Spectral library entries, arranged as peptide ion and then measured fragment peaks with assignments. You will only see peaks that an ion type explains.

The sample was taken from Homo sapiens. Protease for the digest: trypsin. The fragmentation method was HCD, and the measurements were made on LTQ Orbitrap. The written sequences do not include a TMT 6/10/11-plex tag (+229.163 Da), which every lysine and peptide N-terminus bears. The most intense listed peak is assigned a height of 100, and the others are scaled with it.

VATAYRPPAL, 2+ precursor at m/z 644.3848
112.087 7 Imm-R-NH3
136.076 20 Imm-Y
230.170 100 intact tag
266.151 3 internal PPA
300.192 15 y3
301.244 21 a1
329.239 21 b1
397.245 43 y4
400.276 11 b2
446.266 9 b6²⁺
486.282 4 b7-NH3²⁺
501.324 12 b3
536.319 4 y5-NH3
554.350 3 b4-H2O
572.361 24 b4
735.423 9 b5
787.444 4 y7
874.499 18 b6-NH3
888.495 6 y8
959.532 21 y9
How sure: 99%

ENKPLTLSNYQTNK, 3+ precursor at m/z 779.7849
136.076 5 Imm-Y
230.170 100 intact tag
359.213 6 b1
376.276 21 y1
415.761 10 b3²⁺
464.288 3 b4²⁺
473.255 4 b2
490.319 10 y2
520.830 15 b5²⁺
562.349 5 b6-H2O²⁺
571.352 17 b6²⁺
591.366 19 y3
627.894 13 b7²⁺
671.414 4 b8²⁺
702.400 5 y4-NH3
719.425 12 y4
728.430 12 b9²⁺
774.111 4 precursor-NH3³⁺
802.522 3 a3
830.516 6 b3
874.001 5 b11²⁺
882.491 5 y5
996.535 5 y6
1083.577 7 y7
1141.697 4 b6
1507.843 5 y11
How sure: 99%

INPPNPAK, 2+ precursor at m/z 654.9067
184.108 3 internal NP-CO
195.113 2 internal PP
212.103 8 internal NP
230.170 100 intact tag
309.157 10 internal NPP
315.260 27 a1
343.254 24 b1
376.276 22 y1
378.235 2 y5²⁺
426.761 9 y6²⁺
429.303 10 a2
447.314 3 y2
457.297 34 b2
526.356 2 a3
544.366 40 y3
554.352 6 b3
641.386 2 y4-NH3
646.390 3 precursor-NH3²⁺
658.409 10 y4
755.462 21 y5
765.445 6 b5
852.513 32 y6
949.534 2 y7-NH3
966.556 4 y7
How sure: 99%

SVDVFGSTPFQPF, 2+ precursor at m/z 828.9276
120.081 52 Imm-F
166.086 15 y1
181.097 5 internal TP-H2O
199.108 4 internal TP
230.170 54 intact tag
245.129 31 y2-H2O
263.139 88 y2
276.135 8 internal FQ
317.202 13 b1
373.187 32 y3-H2O
388.276 8 a2
416.271 12 b2
531.298 100 b3
602.374 7 a4
630.367 68 b4
749.439 7 a5
777.435 32 b5
834.456 32 b6
893.493 15 a7
903.478 22 b7-H2O
921.489 26 b7
994.541 12 a8
1004.525 17 b8-H2O
1022.537 12 b8
How sure: 99%

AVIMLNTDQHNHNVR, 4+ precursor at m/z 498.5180
110.071 82 Imm-H
112.087 8 Imm-R-NH3
158.093 7 y1-NH3
175.119 42 y1
188.103 4 internal NT-CO
216.098 9 internal NT
230.170 87 intact tag
252.110 7 internal HN
273.213 13 a1
274.188 7 y2
301.207 42 b1
371.204 5 y3-NH3
372.281 17 a2
388.231 14 y3
388.700 7 y6²⁺
400.276 100 b2
444.216 12 y7-NH3²⁺
485.365 11 a3
508.265 5 y4-NH3
513.361 89 b3
525.289 20 y4
552.258 4 y9-NH3²⁺
609.281 6 y10-NH3²⁺
622.307 8 y5-NH3
639.333 30 y5
644.402 30 b4
776.392 14 y6
904.448 10 y7
1019.482 6 y8
1120.515 4 y9
How sure: 99%

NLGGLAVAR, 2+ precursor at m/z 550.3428
112.087 14 Imm-R-NH3
143.118 8 internal LG-CO
157.109 5 y1-H2O
158.093 26 y1-NH3
171.113 12 internal LG
175.119 100 y1
228.134 9 internal LGG
229.130 23 y2-NH3
230.170 96 intact tag
246.157 11 y2
299.172 14 internal GGLA
316.218 18 a1
328.199 10 y3-NH3
344.213 44 b1
345.223 6 y3
399.237 4 y4-NH3
416.263 5 y4
429.302 10 a2
457.298 11 b2
514.319 11 b3
541.831 9 precursor-NH3²⁺
554.313 4 b4-NH3
571.341 50 b4
586.367 5 y6
643.389 29 y7
656.429 19 a5
684.425 69 b5
727.469 7 a6
755.462 81 b6
854.532 16 b7
How sure: 99%